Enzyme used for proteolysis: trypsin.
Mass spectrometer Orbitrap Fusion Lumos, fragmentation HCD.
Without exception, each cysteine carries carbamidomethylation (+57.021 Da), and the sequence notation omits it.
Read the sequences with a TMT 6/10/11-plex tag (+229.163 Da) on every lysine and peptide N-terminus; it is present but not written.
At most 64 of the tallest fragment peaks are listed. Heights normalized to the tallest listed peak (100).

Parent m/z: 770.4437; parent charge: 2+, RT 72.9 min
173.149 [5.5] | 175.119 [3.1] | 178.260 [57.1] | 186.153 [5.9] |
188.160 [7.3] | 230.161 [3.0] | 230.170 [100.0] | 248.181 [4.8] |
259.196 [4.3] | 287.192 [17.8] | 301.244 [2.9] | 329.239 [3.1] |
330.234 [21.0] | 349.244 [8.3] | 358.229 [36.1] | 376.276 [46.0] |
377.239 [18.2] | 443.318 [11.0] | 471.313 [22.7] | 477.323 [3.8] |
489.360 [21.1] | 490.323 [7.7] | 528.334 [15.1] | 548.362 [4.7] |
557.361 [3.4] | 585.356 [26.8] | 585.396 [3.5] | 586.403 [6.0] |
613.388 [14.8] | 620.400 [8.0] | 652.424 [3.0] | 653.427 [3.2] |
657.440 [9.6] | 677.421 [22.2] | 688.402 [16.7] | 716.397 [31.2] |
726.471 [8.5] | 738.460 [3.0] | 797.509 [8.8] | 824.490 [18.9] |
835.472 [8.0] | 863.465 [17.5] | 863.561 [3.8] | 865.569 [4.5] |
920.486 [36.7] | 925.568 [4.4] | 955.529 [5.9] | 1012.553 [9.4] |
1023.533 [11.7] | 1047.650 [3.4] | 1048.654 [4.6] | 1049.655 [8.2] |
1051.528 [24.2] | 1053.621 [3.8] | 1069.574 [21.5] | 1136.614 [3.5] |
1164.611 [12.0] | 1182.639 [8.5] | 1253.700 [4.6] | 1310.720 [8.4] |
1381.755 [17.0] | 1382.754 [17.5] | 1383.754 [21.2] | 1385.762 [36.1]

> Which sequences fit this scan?
GALGGMFGMLK - near certain

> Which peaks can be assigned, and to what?
| m/z | ion |
|---|---|
| 376.276 | y1 +K |
| 489.360 | y2 +L |
| 620.400 | y3 +M |
| 677.421 | y4 +G |
| 824.490 | y5 +F |
| 955.529 | y6 +M |
| 1012.553 | y7 +G |
| 1069.574 | y8 +G |
| 1253.700 | y10 +AL |
| 287.192 | b1 +G |
| 358.229 | b2 +A |
| 471.313 | b3 +L |
| 528.334 | b4 +G |
| 585.356 | b5 +G |
| 716.397 | b6 +M |
| 863.465 | b7 +F |
| 920.486 | b8 +G |
| 1051.528 | b9 +M |
| 1164.611 | b10 +L |
| 259.196 | a1 |
| 330.234 | a2 |
| 443.318 | a3 |
| 557.361 | a5 |
| 688.402 | a6 |
| 835.472 | a7 |
| 1023.533 | a9 |
| 1136.614 | a10 |
| 230.170 | tag ion |

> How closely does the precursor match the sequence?
Computed m/z 770.4432, giving +0.6 ppm error.

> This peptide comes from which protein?
Signal recognition particle receptor subunit alpha (Srpra, G3HFJ5), residues 313 to 323.

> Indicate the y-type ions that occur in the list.
y1, y2, y3, y4, y5, y6, y7, y8 and y10.